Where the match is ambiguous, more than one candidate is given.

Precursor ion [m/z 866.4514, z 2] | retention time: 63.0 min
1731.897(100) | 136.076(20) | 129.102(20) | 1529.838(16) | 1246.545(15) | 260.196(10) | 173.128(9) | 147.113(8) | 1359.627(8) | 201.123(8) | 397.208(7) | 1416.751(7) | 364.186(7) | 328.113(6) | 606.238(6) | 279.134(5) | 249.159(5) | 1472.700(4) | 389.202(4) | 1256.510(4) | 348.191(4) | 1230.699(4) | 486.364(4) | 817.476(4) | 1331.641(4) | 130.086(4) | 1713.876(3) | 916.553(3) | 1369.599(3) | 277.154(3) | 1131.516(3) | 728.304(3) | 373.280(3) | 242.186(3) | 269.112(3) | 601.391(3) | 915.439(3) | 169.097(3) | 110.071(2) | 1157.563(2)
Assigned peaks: {"147.113": "y_1", "260.196": "y_2", "373.280": "y_3", "486.364": "y_4", "601.391": "y_5", "1230.699": "y_11", "1416.751": "y_13", "1529.838": "y_14", "915.439": "b_9", "1131.516": "b_11", "1246.545": "b_12", "1359.627": "b_13", "1472.700": "b_14", "129.102": "y_1-H2O", "130.086": "y_1-NH3", "242.186": "y_2-H2O", "1731.897": "parent"}
Candidate: SDLGEGEKVTDDIIIK, probability 99%
Modified residues: none
Molecular formula: C74H126N18O29
Monoisotopic mass: 1730.8938 Da
Mass error: -3.2 ppm
Backbone bonds with an ion: 9 of 15
Protein match: Plastin-1 (Pls1, Q3V0K9)
Residues: 510-525
Species: Mus musculus
Measured neutral mass: 1730.888 Da
Order taken from the database: S1-D2, G4-E5, G6-V9, T10-D11

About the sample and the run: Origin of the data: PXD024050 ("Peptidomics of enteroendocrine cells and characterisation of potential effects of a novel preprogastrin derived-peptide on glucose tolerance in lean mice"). The sample originates from Mus musculus. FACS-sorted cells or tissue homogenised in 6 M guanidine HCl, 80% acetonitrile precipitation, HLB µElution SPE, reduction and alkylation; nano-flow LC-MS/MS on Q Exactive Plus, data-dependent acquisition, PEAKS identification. Protease digestion: not performed.